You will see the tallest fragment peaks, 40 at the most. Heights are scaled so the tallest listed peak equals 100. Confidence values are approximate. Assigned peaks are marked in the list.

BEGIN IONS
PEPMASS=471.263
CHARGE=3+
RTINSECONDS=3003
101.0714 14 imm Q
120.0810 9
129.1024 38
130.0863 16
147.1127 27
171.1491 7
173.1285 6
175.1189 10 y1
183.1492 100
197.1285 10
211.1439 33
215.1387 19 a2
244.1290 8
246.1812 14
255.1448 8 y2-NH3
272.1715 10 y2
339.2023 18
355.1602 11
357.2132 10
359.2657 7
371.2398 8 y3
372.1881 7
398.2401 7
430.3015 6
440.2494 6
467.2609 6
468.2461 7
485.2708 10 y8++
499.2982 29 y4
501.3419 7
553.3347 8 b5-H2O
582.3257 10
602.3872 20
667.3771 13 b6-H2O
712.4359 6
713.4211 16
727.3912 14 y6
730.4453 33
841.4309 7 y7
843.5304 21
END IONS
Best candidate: ELSLKNPMQVPR 0.99
Modified residues: none; Molecular formula: C61H106N18O18S; Theoretical neutral mass: 1410.7653 Da; Bonds covered: 7 of 11; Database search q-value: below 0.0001; Species: Myxococcus xanthus; Order not fixed by the main ion series: E1-L4, P7-M8

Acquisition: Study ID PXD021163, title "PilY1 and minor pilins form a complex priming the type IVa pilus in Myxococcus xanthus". Origin (species): Myxococcus xanthus DK 1622. Protease used: trypsin. Data were collected on Q Exactive.